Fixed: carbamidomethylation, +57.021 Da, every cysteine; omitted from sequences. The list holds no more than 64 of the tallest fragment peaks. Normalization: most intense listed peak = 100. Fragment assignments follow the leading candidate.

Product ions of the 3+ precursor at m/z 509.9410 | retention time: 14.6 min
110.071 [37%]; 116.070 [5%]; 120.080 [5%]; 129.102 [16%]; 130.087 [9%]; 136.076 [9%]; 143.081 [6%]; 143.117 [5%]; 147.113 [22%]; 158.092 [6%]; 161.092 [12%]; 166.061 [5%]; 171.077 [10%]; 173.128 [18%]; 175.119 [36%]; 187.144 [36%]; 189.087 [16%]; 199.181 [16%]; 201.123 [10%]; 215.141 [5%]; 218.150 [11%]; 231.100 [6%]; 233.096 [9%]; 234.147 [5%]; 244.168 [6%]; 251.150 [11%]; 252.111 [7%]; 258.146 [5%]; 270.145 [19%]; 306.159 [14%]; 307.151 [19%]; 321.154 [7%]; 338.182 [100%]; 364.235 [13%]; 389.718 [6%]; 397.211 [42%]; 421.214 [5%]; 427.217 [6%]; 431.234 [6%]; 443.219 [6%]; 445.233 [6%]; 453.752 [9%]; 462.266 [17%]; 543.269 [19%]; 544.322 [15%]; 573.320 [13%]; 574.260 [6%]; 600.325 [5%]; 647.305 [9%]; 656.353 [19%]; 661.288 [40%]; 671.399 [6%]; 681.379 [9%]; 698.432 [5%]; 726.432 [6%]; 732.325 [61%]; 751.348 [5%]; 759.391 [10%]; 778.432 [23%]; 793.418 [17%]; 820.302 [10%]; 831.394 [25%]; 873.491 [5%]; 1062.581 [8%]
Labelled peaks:
175.119,y1
431.234,y3
544.322,y4
681.379,y5
778.432,y6
389.718,y6^2
1062.581,y9
600.325,y10^2
215.141,b2
158.092,y1-17
187.144,a2
110.071,Imm-H
Call: TINHGNLPHLQQR [99%]
Formula: C65H106N24O19
Explained intensity: 21%
Bonds covered: 8 of 12
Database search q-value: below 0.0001
Precursor neutral mass: 1526.801 Da
Likely also present: LLHLGHMAK (2+, m/z 510.30): y1 147.113, y2 218.150, b3 364.235, y5 543.269, y6 656.353, b6 671.399, y7 793.418

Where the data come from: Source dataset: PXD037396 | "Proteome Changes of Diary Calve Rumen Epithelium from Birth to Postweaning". The analysed material came from Bos taurus. Cleavage enzyme: trypsin. The peptide ions were fragmented by HCD; the mass spectrometer was Q Exactive HF.